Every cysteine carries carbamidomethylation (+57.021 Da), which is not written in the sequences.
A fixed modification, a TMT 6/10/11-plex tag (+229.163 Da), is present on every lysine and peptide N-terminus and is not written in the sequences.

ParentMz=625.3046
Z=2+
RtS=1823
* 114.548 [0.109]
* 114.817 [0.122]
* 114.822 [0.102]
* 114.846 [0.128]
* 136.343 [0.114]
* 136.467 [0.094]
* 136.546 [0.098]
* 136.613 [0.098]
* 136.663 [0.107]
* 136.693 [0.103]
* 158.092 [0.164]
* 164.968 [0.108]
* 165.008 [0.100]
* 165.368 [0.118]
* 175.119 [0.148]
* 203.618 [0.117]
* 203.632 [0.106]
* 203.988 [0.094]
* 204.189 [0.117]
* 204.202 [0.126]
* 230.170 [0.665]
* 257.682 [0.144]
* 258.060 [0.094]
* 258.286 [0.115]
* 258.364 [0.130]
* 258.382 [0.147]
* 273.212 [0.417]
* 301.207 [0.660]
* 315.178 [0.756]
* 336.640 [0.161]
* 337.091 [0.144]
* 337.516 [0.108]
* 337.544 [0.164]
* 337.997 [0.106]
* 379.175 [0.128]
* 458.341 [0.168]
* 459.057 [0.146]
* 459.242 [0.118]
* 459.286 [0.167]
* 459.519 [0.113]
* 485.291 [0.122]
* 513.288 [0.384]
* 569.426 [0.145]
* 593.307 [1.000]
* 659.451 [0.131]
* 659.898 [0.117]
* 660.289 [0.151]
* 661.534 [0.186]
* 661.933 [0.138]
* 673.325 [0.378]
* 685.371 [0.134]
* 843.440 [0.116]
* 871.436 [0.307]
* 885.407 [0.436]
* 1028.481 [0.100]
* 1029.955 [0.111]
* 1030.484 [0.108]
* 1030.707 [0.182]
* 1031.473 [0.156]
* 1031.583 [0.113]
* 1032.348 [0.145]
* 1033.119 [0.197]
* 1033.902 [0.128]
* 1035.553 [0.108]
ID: APDATADM(ox)GR
Assignment confidence: almost certain
Mods: oxidation on M8; Chemical formula: C47[13C]4H85N14[15N]O19S; Share of listed intensity explained: 48%; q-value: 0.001; From protein: Alpha-mannosidase 2C1 (Man2c1, Q91W89); Location: 891-900; Organism: Mus musculus; Observed mass: 1248.595 Da
Peak assignments: y1-NH3 (158.09), y1 (175.12), intact tag (230.17), a1 (273.21), b1 (301.21), y3-CH4SO (315.18), y3 (379.18), a3 (485.29), b3 (513.29), prec-CH4SO 2+ (593.31), y7-CH4SO (673.33), b5 (685.37), a7 (843.44), b7 (871.44), y9-CH4SO (885.41)

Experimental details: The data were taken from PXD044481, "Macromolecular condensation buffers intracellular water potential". Origin (species): Mus musculus. Recorded for this sample: material: primary lung fibroblasts; tmt channels: control, hypoosmotic, hyperosmotic, low temperature, high temperature (duplicates) mixed in one run. The proteins underwent trypsin digestion. Note that the data were acquired on Q Exactive with HCD fragmentation.